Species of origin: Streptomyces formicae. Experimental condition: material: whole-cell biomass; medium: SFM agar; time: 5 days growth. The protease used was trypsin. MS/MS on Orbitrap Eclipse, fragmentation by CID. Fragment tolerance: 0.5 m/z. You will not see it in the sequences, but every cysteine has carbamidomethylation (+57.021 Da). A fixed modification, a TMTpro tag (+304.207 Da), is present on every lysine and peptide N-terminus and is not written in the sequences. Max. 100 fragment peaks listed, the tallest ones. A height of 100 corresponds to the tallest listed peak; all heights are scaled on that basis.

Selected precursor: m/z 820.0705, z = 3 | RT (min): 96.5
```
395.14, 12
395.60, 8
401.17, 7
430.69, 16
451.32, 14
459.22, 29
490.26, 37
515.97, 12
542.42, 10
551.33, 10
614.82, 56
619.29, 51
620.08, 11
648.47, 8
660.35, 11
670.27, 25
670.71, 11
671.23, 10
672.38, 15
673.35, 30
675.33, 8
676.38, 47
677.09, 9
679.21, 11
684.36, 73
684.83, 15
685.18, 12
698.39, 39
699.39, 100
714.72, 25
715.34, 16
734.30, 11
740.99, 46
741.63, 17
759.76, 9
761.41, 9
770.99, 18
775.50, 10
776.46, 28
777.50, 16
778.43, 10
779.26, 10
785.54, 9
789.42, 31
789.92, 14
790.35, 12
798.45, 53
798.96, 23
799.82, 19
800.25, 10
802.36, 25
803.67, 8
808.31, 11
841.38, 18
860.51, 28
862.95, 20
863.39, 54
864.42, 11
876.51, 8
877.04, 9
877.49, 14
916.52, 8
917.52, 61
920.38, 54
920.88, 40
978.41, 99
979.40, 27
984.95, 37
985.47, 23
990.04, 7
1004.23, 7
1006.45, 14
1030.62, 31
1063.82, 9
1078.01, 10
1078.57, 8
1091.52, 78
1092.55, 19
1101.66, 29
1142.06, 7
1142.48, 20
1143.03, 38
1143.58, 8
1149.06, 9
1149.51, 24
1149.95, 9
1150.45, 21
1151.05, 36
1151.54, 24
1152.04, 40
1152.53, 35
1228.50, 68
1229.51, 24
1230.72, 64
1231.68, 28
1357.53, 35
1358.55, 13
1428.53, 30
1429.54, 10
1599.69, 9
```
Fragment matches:
y4 619.29
y5 734.30
y6 863.39
y7 978.41
y8 1091.52
y9 1228.50
y9++ 614.82
y10 1357.53
y10++ 679.21
y11 1428.53
y11++ 714.72
b3 676.38
b4 789.42
b5 860.51
b6 917.52
b7 1030.62
b8 1101.66
b9 1230.72
b10++ 684.36
b11++ 740.99
b12++ 798.45
b13++ 862.95
b14++ 920.38
b16++ 1078.01
b17++ 1143.03
a3 648.47
y3 or b2 490.26
y16++ or b15++ 984.95
y6 isotope 864.42
y7 isotope 979.40
y8 isotope 1092.55
y9 isotope 1229.51
b9 isotope 1231.68
y10 isotope 1358.55
y11 isotope 1429.54
Candidate peptides:
- NAWLAGLAEHLDEDEWER [99%]
Chemical formula: C103[13C]7H161N27[15N]2O35
Precursor error: +0.5 ppm
Intensity explained: 55%
Bond coverage: 14 of 17
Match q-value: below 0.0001
Order taken from the database: N1-W3, E15-W16